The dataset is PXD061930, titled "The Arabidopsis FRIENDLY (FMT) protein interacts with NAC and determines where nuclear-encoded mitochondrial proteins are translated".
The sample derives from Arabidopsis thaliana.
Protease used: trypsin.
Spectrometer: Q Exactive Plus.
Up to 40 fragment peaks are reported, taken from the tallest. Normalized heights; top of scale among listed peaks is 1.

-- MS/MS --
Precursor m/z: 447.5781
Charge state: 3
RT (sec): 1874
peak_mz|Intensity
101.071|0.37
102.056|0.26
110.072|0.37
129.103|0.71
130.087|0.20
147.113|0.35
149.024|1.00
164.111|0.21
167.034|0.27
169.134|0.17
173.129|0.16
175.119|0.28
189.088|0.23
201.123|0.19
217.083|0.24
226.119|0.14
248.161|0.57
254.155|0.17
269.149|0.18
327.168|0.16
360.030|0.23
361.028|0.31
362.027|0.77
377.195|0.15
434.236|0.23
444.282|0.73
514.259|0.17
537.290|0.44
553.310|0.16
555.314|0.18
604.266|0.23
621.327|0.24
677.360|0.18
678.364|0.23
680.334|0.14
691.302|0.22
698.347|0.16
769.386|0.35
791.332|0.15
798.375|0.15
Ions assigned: 147.113 (y1 +K) | 248.161 (y2 +T) | 444.282 (y4 +PV) | 621.327 (y11²⁺) | 514.259 (b4) | 698.347 (b6 +PS) | 769.386 (b7 +A) | 129.103 (y1-H2O) | 130.087 (y1-NH3) | 555.314 (y5-NH3) | 680.334 (b6-H2O) | 201.123 (a2) | 101.071 (imm. Q) | 102.056 (imm. E)
Peptide: VEREPSAQPVTK, probability 99%
Modified residues: none; Chemical formula: C57H97N17O20; Mass error: +2.2 ppm; Intensity explained: 40%; Cleavages seen: 7 of 11; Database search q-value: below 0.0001; Neutral mass: 1339.712 Da